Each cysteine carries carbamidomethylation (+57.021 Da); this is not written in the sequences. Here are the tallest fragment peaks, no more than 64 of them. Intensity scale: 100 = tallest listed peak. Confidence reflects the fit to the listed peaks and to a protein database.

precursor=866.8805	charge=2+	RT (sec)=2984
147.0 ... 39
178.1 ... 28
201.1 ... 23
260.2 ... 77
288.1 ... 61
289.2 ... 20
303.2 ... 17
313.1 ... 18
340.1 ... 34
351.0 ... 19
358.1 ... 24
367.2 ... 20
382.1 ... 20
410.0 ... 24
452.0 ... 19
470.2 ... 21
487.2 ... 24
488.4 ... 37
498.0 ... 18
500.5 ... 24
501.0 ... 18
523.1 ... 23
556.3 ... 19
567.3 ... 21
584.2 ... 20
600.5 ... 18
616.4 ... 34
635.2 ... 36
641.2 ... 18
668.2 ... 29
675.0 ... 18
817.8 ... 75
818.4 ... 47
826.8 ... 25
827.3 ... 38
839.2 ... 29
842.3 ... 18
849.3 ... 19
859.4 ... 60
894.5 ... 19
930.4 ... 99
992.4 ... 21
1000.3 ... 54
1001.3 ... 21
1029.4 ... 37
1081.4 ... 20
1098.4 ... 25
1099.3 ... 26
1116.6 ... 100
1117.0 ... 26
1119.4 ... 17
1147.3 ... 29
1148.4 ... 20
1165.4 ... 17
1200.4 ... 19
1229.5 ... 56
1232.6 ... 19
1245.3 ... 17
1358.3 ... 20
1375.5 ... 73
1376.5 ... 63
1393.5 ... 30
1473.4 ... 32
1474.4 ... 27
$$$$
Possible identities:
#1 RNS[Phospho]SEANSGDFLDLK: 0.90
#2 RNSS[Phospho]EANSGDFLDLK: 0.05
Modifications: phosphorylation on S3
Molecular formula: C68H110N21O30P
Theoretical neutral mass: 1731.7465 Da
Error: -0.0 ppm
Matched intensity: 41%
Bond coverage: 6 of 14
Measured neutral mass: 1731.746 Da
Residues whose order the peaks leave open: R1-N7, S8-D10
Marked peaks under the best match:
- 147.0: y1
- 260.2: y2
- 340.1: b3-98
- 358.1: y3-17
- 410.0: a3
- 470.2: y4-18
- 488.4: y4
- 556.3: b5-98
- 635.2: y5
- 817.8: p-98^2
- 839.2: b7
- 894.5: y8
- 1000.3: b10-98
- 1001.3: b10-98 13C
- 1081.4: b10-17
- 1098.4: b10
- 1147.3: b11-98
- 1148.4: b11-98 13C
- 1245.3: b11
- 1358.3: b12
- 1375.5: b13-98
- 1376.5: b13-98 13C
- 1473.4: b13
- 1474.4: b13 13C

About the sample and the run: Protein cleavage by trypsin. How were the ions fragmented? By HCD. Fragment masses are of low resolution, good to about 0.5 m/z.